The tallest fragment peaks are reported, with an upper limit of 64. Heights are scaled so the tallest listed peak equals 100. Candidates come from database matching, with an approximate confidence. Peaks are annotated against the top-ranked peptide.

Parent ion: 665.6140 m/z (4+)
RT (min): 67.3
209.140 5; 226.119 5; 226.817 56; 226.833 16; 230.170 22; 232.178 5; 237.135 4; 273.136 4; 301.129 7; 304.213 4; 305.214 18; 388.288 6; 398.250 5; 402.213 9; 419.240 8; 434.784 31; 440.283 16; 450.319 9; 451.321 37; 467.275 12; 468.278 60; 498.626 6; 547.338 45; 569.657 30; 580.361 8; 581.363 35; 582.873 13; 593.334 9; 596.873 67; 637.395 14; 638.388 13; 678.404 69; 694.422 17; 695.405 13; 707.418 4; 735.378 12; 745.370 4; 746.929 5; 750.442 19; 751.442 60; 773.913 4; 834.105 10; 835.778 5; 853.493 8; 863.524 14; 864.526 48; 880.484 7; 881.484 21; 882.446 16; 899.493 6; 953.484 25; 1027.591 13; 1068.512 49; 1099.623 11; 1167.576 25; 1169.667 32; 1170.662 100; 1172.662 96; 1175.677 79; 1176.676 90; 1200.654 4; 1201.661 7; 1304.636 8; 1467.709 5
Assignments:
* 305.214 = cleaved tag
* 402.213 = y3-NH3
* 419.240 = y3
* 434.784 = b2^2
* 547.338 = b4^2
* 569.657 = b9^3
* 593.334 = b10^3
* 596.873 = b5^2
* 678.404 = b6^2
* 735.378 = y6
* 746.929 = b7^2
* 882.446 = y7
* 953.484 = y8
* 1068.512 = y9
* 1167.576 = y10
* 1304.636 = y11
* 1467.709 = y12
Top hit: [TMTpro]-MK[TMTpro]PQVYHVDAFTSQPFR 0.99
Modifications: a TMTpro tag on the N-terminus and a TMTpro tag on K2
Elemental formula: C110[13C]14H189N27[15N]4O31S
Calculated monoisotopic mass: 2658.4238 Da
Intensity explained: 29%
Backbone bonds with an ion: 10 of 16
Measured neutral mass: 2658.427 Da

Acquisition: Proteolytic enzyme: trypsin. Acquisition was done on Orbitrap Fusion Lumos.